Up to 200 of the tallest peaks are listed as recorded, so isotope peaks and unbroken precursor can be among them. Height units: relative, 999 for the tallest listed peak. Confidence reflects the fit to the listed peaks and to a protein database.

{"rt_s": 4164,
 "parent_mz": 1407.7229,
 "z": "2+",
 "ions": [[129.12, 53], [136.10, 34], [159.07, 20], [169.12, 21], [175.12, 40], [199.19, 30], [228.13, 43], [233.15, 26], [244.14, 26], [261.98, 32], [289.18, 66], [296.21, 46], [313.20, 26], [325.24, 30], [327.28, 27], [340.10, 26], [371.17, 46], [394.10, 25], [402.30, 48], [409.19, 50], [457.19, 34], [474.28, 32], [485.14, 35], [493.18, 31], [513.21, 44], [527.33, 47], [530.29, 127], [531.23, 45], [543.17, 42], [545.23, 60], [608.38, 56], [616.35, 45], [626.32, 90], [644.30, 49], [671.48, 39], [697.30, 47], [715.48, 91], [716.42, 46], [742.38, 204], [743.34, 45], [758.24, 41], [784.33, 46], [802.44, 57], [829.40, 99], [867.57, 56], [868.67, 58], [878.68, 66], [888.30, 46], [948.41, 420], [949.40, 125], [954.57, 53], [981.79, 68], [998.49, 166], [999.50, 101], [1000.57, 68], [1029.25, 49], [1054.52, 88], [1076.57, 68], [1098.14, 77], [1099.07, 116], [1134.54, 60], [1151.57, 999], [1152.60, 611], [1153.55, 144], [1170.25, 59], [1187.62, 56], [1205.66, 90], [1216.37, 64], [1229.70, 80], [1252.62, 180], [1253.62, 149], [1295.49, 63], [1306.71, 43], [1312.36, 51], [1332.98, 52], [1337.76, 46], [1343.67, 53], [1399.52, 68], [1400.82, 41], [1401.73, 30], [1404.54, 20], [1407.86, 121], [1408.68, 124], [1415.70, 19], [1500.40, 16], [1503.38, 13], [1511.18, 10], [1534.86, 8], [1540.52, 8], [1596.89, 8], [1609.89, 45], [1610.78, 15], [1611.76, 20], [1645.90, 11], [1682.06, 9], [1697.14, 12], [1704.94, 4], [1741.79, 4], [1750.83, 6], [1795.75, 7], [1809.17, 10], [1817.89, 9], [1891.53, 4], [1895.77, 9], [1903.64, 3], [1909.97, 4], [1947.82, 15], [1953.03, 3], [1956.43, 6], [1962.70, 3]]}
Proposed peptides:
- VAATSTLASTSQSPLFTPPQSPDQINR - secure, 99%
Theoretical neutral mass: 2813.4196 Da | Mass error: +4.2 ppm | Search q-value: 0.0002 | From protein: Rho GTPase-activating protein 21 (Arhgap21, Q6DFV3) | Location: 1886-1912 | Observed mass: 2813.431 Da | Order not fixed by the main ion series: V1-T6, T10-S13, P14-L15, P19-Q20, P22-D23, Q24-I25
Labelled peaks: 1151.57: y10, 1152.60: y10 iso1, 742.38: y6, 1252.62: y11, 998.49: y18-H2O^2+ or y18-NH3^2+, 1253.62: y11 iso1, 530.29: y4, 829.40: y7, 715.48: b8, 1205.66: b13, 626.32: b7-H2O, 1054.52: y9, 289.18: y2, 1134.54: y10-NH3, 802.44: b9, 1187.62: b13-H2O, 644.30: b7, 697.30: b8-H2O, 784.33: b9-H2O, 716.42: b8 iso1, 1609.89: y14, 616.35: a7, 743.34: y6 iso1, 531.23: b6, 513.21: b6-H2O, 175.12: y1, 325.24: b4-H2O, 1415.70: b15, 1610.78: y14 iso1

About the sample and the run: Derived from Mus musculus. Protease for the digest: trypsin. Acquisition: HCD on Orbitrap Fusion. Low-resolution MS/MS; allow 0.5 m/z on fragment masses.